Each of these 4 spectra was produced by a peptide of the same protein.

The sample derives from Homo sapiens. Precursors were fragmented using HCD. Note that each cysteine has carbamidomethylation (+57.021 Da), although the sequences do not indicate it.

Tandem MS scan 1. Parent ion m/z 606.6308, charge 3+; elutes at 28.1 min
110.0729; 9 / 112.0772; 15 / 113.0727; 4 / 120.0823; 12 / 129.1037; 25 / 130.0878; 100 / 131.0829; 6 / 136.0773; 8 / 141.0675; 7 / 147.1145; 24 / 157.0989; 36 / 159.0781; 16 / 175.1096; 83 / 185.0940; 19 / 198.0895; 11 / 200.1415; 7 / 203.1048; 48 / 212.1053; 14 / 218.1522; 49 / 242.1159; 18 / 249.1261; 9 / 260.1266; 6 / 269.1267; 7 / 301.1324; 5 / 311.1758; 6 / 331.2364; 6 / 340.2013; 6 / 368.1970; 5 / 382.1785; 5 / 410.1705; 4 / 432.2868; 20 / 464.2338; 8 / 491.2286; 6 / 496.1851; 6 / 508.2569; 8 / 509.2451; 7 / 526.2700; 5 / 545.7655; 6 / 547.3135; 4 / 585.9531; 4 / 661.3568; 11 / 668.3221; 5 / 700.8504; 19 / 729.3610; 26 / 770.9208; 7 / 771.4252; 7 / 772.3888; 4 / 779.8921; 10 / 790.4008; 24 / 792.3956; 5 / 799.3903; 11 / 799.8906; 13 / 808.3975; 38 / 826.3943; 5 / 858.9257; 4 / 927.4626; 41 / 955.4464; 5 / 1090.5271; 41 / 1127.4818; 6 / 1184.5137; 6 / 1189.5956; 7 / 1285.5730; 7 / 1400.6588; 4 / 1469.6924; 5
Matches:
1) TTGTGPNVYHENDTIAK (99%)
Peaks accounted for:
- 130.0878: y1-NH3
- 175.1096: a2
- 218.1522: y2
- 203.1048: b2
- 927.4626: y8
- 1090.5271: y9
- 808.3975: y15++
- 729.3610: y13++
- 129.1037: y1-H2O
- 790.4008: y7
- 147.1145: y1
- 432.2868: y4
- 185.0940: b2-H2O
- 700.8504: y12++
- 242.1159: b3-H2O
- 159.0781: int TG
- 212.1053: int PN
- 799.8906: y15-NH3++
- 661.3568: y6
- 799.3903: y15-H2O++
- 779.8921: y14++
- 110.0729: imm H
- 136.0773: imm Y
- 464.2338: y8++
- 269.1267: int GPN
- 1189.5956: y10
- 141.0675: int TG-H2O
- 200.1415: y2-H2O
- 311.1758: int PNV
- 331.2364: y3
- 496.1851: int HEND
- 260.1266: b3
- 545.7655: y9++
- 131.0829: int TG-CO
- 301.1324: int YH
- 368.1970: int GPNV
- 772.3888: y7-H2O
- 547.3135: y5
- 858.9257: y16++

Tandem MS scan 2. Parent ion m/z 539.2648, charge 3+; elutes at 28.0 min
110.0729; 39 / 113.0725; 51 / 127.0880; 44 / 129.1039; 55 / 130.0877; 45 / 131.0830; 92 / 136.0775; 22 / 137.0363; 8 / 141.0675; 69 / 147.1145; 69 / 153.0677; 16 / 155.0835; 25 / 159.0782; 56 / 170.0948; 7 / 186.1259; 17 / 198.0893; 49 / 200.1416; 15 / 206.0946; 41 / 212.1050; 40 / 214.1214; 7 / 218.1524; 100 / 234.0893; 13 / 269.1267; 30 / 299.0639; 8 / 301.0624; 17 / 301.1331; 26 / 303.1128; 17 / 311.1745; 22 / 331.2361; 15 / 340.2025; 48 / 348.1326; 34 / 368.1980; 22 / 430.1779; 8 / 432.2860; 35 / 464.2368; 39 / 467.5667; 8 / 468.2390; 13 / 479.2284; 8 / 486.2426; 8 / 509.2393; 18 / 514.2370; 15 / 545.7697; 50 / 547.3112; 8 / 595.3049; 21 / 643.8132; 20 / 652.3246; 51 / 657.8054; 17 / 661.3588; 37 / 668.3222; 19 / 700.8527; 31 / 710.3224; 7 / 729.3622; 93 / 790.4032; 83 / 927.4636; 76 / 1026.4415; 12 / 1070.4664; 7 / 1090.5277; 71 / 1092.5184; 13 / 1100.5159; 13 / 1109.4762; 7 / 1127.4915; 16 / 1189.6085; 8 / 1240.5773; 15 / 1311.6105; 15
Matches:
1) GTGPNVYHENDTIAK (99%)
Peaks accounted for:
- 218.1524: y2
- 729.3622: y13++
- 131.0830: a2
- 790.4032: y7
- 927.4636: y8
- 1090.5277: y9
- 141.0675: b2-H2O
- 147.1145: y1
- 159.0782: b2
- 129.1039: y1-H2O
- 652.3246: y11++
- 545.7697: y9++
- 198.0893: b3-H2O
- 130.0877: y1-NH3
- 127.0880: int GP-CO
- 212.1050: int PN
- 464.2368: y8++
- 110.0729: imm H
- 661.3588: y6
- 432.2860: y4
- 700.8527: y12++
- 269.1267: int GPN
- 301.1331: int YH
- 155.0835: int GP
- 368.1980: int GPNV
- 136.0775: imm Y
- 311.1745: int PNV
- 595.3049: y10++
- 643.8132: y11-NH3++
- 509.2393: b6-NH3
- 186.1259: int NV-CO
- 200.1416: y2-H2O
- 331.2361: y3
- 467.5667: y12+++
- 430.1779: int YHE
- 547.3112: y5
- 1189.6085: y10
- 214.1214: int NV

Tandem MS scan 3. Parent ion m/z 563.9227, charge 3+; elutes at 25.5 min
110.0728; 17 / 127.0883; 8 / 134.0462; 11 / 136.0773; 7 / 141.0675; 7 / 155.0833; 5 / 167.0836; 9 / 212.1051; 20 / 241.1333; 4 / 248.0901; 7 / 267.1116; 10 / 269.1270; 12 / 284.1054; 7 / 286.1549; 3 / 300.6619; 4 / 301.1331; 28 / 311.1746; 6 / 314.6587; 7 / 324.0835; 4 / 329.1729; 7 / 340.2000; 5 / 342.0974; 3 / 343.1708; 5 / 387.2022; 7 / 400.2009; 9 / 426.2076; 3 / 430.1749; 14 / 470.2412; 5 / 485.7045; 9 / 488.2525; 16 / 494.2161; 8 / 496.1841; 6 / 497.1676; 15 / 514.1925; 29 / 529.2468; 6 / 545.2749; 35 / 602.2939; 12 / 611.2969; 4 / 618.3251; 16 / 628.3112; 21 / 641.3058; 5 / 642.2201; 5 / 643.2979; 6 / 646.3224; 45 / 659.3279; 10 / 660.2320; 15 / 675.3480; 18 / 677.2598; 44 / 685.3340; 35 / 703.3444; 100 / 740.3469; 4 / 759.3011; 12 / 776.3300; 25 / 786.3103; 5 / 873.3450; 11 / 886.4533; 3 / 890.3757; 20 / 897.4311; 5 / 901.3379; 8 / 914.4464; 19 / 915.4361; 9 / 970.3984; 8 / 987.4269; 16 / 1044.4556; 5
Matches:
1) RETTGTGPNVYHEND (99%)
Peaks accounted for:
- 703.3444: b7
- 646.3224: b6
- 677.2598: y5
- 545.2749: b5
- 685.3340: b7-H2O
- 514.1925: y4
- 301.1331: int YH
- 776.3300: y6
- 628.3112: b6-H2O
- 212.1051: int PN
- 890.3757: y7
- 914.4464: b9
- 675.3480: a7
- 110.0728: imm H
- 618.3251: a6
- 987.4269: y8
- 488.2525: b4
- 497.1676: y4-NH3
- 660.2320: y5-NH3
- 430.1749: int YHE
- 759.3011: y6-NH3
- 269.1270: b2-NH3
- 134.0462: y1
- 873.3450: y7-NH3
- 267.1116: int HE
- 400.2009: int VYH
- 485.7045: y8-NH3++
- 970.3984: y8-NH3
- 127.0883: int GP-CO
- 494.2161: y8++
- 387.2022: b3
- 136.0773: imm Y
- 248.0901: y2
- 314.6587: b6-H2O++
- 311.1746: int PNV
- 529.2468: int VYHE
- 496.1841: y4-H2O
- 470.2412: b4-H2O
- 343.1708: b7-H2O++
- 155.0833: int GP
- 1044.4556: y9
- 740.3469: int PNVYHE
- 611.2969: int PNVYH
- 886.4533: a9
- 286.1549: b2

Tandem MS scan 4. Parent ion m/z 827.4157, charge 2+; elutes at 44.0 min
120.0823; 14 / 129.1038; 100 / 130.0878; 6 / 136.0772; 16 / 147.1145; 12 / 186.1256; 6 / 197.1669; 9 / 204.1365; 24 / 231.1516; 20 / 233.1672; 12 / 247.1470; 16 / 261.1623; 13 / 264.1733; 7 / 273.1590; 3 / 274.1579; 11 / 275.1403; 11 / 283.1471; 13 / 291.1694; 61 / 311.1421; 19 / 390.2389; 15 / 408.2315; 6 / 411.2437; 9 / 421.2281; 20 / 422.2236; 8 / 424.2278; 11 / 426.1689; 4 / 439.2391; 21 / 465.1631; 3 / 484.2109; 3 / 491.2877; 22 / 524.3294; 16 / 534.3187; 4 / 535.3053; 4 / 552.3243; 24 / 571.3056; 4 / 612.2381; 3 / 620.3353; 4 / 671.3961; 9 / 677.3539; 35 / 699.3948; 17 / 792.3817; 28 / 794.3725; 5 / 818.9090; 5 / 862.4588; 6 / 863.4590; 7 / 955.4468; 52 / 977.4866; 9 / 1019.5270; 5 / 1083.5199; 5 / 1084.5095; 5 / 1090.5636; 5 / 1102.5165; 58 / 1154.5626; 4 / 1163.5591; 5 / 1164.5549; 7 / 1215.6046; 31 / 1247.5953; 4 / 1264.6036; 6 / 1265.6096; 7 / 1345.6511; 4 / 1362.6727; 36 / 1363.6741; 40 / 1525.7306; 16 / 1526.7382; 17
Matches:
1) KYFLFYDGETVSGK (99%)
Peaks accounted for:
- 129.1038: y1-H2O
- 291.1694: y3
- 1102.5165: y10
- 955.4468: y9
- 1363.6741: b11
- 1362.6727: y12
- 677.3539: y7
- 1215.6046: y11
- 792.3817: y8
- 204.1365: y2
- 552.3243: b4
- 491.2877: y5
- 439.2391: b3
- 421.2281: b3-H2O
- 311.1421: int YF
- 1526.7382: y13 iso1
- 699.3948: b5
- 524.3294: a4
- 1525.7306: y13
- 136.0772: imm Y
- 390.2389: y4
- 120.0823: imm F
- 261.1623: int FL
- 283.1471: int YF-CO
- 233.1672: int FL-CO
- 147.1145: y1
- 274.1579: b2-H2O
- 424.2278: int YFL
- 275.1403: b2-NH3
- 671.3961: a5
- 411.2437: a3
- 977.4866: b7
- 1265.6096: b10 iso1
- 264.1733: a2
- 1164.5549: b9 iso1
- 130.0878: y1-NH3
- 1264.6036: b10
- 408.2315: int FLF
- 186.1256: y2-H2O
- 862.4588: b6
- 1163.5591: b9
- 1084.5095: y10-H2O
- 818.9090: p-NH3++
- 620.3353: y6
- 534.3187: b4-H2O
- 426.1689: int FYD
- 1345.6511: b11-H2O
- 465.1631: int YDGE
- 273.1590: y3-H2O

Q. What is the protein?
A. Vacuolar protein sorting-associated protein 26B (VPS26B, Q4G0F5).

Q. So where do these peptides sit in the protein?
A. KYFLFYDGETVSGK (36-49), RETTGTGPNVYHEND (212-226), TTGTGPNVYHENDTIAK (214-230), GTGPNVYHENDTIAK (216-230).

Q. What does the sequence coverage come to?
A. A total of 33 of 336 residues (10%).